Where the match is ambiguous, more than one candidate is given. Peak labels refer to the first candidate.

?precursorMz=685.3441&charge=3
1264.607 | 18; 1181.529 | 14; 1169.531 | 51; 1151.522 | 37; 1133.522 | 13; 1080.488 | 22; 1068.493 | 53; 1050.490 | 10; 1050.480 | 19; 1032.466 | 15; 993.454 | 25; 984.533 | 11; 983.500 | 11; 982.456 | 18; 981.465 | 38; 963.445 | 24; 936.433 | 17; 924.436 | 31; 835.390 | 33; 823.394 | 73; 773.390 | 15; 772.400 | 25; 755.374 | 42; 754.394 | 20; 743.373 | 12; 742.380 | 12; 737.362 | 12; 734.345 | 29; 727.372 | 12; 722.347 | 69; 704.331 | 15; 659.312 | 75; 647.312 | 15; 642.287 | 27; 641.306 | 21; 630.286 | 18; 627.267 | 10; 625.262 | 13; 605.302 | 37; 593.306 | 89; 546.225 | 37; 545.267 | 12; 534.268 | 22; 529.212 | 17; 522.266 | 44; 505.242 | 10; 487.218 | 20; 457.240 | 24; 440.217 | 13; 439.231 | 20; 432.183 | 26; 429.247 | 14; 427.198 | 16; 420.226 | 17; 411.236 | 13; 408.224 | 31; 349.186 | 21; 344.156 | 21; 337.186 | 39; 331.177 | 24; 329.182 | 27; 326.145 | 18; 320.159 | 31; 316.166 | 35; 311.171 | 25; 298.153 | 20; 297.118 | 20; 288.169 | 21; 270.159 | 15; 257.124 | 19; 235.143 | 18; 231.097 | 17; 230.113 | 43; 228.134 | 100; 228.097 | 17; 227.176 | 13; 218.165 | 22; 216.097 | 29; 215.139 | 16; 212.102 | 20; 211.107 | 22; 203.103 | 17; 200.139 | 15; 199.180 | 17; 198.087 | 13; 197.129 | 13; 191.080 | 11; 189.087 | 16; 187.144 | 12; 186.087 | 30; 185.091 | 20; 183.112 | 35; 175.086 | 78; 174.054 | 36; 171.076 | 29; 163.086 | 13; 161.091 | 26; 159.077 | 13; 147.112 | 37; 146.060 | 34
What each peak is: 147.11 [y1] | 982.46 [y8] | 257.12 [b2] | 457.24 [b4] | 659.31 [b6] | 772.40 [b7] | 1264.61 [y11-H2O] | 439.23 [b4-H2O] | 440.22 [b4-NH3] | 641.31 [b6-H2O] | 642.29 [b6-NH3] | 754.39 [b7-H2O] | 755.37 [b7-NH3] | 429.25 [a4]
ID: QQTVMAIATKIALQM[+15.9949]NC[+45.9877]K (probable)
Protein match: Piwi-like protein 1 (PIWIL1, Q96J94) | Protein positions: 594-611 | Taxon: Homo sapiens | Measured neutral mass: 2053.010 Da

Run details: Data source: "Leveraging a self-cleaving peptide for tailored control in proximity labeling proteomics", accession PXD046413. Source organism: Homo sapiens. Sample details: material: cells; extract: streptavidin pull-down of biotinylated proteins. Digestion was done with trypsin. What were the spectra measured on? Q Exactive HF. Note that fragments of known charge are reported as if singly charged.